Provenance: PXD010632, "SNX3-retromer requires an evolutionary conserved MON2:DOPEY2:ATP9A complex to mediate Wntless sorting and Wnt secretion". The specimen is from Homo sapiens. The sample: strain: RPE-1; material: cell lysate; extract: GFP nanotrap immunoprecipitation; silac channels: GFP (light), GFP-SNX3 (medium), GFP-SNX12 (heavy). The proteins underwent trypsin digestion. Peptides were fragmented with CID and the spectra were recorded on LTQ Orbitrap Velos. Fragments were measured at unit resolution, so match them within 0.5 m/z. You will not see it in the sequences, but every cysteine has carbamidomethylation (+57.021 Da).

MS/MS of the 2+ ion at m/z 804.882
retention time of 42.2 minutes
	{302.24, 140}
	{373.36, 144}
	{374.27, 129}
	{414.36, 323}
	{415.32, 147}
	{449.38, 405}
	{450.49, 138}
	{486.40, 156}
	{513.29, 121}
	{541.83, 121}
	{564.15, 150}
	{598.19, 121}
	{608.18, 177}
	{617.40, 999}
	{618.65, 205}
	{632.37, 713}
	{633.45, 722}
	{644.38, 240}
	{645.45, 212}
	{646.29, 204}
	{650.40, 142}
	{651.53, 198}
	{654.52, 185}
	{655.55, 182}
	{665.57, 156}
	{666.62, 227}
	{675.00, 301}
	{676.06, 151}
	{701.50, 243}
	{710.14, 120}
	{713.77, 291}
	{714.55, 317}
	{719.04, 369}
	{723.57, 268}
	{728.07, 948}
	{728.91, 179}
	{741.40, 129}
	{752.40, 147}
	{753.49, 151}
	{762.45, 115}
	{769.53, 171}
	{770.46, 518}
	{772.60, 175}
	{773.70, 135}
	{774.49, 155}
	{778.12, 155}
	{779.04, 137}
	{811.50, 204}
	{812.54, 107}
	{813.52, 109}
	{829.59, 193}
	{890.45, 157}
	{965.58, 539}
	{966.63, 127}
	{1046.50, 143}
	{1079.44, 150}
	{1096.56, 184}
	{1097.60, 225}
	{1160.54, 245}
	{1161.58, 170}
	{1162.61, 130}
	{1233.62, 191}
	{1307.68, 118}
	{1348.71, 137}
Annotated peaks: 302.24 = y2 +FK(+8.01) | 449.38 = y3 +F | 701.50 = y5 +HD | 829.59 = y6 +Q | 965.58 = y7 +K(+8.01) | 1096.56 = y8 +M | 1233.62 = y9 +H | 617.40 = y9++ | 1348.71 = y10 +D | 675.00 = y10++ | 723.57 = y11++ +P | 513.29 = b4 | 644.38 = b5 +M | 1160.54 = b9 | 1307.68 = b10 +F | 654.52 = b10++ | 728.07 = b11++ +F | 811.50 = y6-H2O | 714.55 = y11-H2O++ | 762.45 = b6-H2O | 890.45 = b7-H2O | 450.49 = y3 isotope | 966.63 = y7 isotope | 1161.58 = b9 isotope
Candidate peptides:
* YPDHMK(+8.01)QHDFFK(+8.01) (firm)
Modifications: a heavy SILAC label on K6 and a heavy SILAC label on K12; Chemical formula: C62[13C]12H101N15[15N]4O19S; Calculated monoisotopic mass: 1607.7526 Da; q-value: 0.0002; Protein: Green fluorescent protein (GFP, P42212); Protein positions: 74-85; Organism: Aequorea victoria